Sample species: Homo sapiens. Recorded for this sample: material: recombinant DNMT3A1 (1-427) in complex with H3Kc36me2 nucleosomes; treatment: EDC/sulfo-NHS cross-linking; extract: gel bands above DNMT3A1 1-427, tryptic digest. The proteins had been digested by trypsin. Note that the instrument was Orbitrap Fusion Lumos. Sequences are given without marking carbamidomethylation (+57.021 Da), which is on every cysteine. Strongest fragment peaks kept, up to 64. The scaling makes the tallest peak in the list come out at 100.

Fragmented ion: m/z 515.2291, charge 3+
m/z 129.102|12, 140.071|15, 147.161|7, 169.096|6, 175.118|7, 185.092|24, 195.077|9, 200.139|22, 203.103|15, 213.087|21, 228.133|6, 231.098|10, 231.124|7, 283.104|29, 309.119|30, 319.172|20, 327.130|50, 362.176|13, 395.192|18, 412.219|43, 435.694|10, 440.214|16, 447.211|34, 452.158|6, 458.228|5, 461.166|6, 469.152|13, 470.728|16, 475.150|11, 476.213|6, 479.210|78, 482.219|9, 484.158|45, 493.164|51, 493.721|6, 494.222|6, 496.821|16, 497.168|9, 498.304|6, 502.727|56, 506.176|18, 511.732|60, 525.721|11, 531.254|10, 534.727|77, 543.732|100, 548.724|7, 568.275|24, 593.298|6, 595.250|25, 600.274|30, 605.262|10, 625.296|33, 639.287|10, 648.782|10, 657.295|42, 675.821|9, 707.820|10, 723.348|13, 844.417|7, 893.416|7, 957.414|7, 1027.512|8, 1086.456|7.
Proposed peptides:
  ETNIESM(+15.99)KM(+15.99)EGSR [99%]
Formula: C59H102N18O26S2; Monoisotopic mass: 1542.6654 Da; Bonds covered: 10 of 12; From protein: DNA (cytosine-5)-methyltransferase 3A (DNMT3A, Q9Y6K1); Position in protein: 155-167; Protein's organism: Homo sapiens; Measured neutral mass: 1542.665 Da; Order not shown by the fragments: M9-E10, G11-S12
Matched peaks:
175.118	y1+
200.139	internal NI-CO
203.103	a2+
213.087	b2-H2O+
228.133	internal NI
231.098	b2+
319.172	y3+
327.130	b3-H2O+
362.176	y6++
435.694	y7++
440.214	b4-H2O+
447.211	y8-CH4SO++
458.228	b4+
479.210	y8++
511.732	y9-CH4SO++
531.254	y5-CH4SO+
534.727	y9-H2O++
543.732	y9++
568.275	y10-CH4SO++
595.250	y5+
600.274	y10++
625.296	y11-CH4SO++
648.782	y11-NH3++
657.295	y11++
675.821	y12-CH4SO++
707.820	y12++
723.348	y6+
893.416	y8-CH4SO+
957.414	y8+
1086.456	y9+